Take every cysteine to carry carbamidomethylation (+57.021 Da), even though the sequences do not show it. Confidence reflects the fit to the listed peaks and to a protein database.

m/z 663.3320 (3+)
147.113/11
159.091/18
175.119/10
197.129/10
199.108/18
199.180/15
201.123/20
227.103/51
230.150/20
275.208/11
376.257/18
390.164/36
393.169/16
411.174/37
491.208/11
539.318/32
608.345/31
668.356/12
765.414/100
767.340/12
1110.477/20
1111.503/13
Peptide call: WSHIQDLDDIPEYTKK, 0.99
Mods: none; Chemical formula: C90H134N22O29; Theoretical neutral mass: 1986.9687 Da; Precursor mass error: +2.7 ppm; Share of listed intensity explained: 79%; Bond coverage: 9 of 15; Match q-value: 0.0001
Matched peaks: 765.414 -> y6, 227.103 -> PE internal, 411.174 -> b3, 390.164 -> PEY internal, 539.318 -> y4, 1110.477 -> b9, 230.150 -> TK internal, 159.091 -> Imm-W, 376.257 -> y3, 199.108 -> PE-CO internal, 393.169 -> b3-H2O, 767.340 -> b6, 668.356 -> y5, 147.113 -> y1, 275.208 -> y2

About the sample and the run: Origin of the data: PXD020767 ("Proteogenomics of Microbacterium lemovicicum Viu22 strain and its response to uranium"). The specimen is from Microbacterium sp. LEw-1055. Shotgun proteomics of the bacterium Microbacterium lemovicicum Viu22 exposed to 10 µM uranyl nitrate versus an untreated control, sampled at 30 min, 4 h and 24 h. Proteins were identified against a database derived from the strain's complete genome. The sample: strain: Viu22. Proteins were cut into peptides with trypsin. What were the spectra measured on? Q Exactive HF.